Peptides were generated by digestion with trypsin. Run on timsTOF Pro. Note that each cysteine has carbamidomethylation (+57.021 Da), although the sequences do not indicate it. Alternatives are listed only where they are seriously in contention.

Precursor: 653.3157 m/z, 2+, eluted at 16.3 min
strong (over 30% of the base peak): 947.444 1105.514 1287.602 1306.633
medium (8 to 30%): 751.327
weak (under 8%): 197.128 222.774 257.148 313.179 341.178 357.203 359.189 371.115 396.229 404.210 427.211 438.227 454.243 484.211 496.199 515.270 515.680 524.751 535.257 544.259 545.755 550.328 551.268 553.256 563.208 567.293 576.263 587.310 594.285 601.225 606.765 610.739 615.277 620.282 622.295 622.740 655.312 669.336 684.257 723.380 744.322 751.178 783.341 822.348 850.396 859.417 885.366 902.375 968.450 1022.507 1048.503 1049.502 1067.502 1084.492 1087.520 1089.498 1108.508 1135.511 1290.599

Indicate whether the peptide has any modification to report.
No.

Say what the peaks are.
PV internal at 197.128 | b_4-H2O at 341.178 | b_4 at 359.189 | y_4 at 404.210 | b_5-H2O at 438.227 | y_10²⁺ at 524.751 | y_11-H2O²⁺ at 544.259 | y_11²⁺ at 553.256 | y_12-NH3²⁺ at 594.285 | PVMSEA internal at 615.277 | y_6 at 620.282 | y_7 at 751.327 | y_8 at 850.396 | y_9 at 947.444 | y_10 at 1048.503 | b_11-H2O at 1084.492 | y_11-H2O at 1087.520 | y_11 at 1105.514

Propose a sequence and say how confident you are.
TVGTPVMSEAEGK, 0.99